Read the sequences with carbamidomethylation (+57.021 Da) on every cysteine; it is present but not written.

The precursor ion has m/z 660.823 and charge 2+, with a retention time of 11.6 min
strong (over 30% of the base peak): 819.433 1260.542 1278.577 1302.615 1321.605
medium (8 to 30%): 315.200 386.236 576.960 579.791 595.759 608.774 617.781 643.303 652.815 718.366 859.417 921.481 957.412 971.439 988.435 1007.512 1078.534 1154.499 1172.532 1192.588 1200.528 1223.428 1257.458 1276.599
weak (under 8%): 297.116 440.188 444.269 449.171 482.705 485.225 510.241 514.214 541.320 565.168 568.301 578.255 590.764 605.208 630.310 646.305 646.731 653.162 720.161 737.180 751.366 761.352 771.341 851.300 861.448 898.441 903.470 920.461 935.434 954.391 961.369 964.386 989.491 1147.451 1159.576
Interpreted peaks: 315.200 is y_3 +PAK, 386.236 is y_4 +A, 819.433 is y_9, 920.461 is y_10 +T, 1007.512 is y_11 +S, 1078.534 is y_12 +A, 1192.588 is y_13 +N, 989.491 is y_11-H2O, 297.116 is b_3-NH3, 988.435 is b_11-H2O
Peptide matches:
- QNASTTGFGAAPAK	90%
PTMs: none
Molecular formula: C56H89N17O20
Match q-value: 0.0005
Protein match: RRM domain-containing protein (PDIGIT_LOCUS14692, A0A9W4XUU8)
Species: Periconia digitata
Measured neutral mass: 1319.631 Da
Order taken from the database: T6-A10, P12-K14

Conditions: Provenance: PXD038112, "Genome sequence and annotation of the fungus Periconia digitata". Source species: Periconia digitata. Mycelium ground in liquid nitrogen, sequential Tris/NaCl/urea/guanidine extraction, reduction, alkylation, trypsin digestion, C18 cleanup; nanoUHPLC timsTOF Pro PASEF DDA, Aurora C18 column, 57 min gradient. The sample: strain: Y3 (CNCM I-4278); material: mycelium. Digestion: trypsin. Data were collected on timsTOF Pro.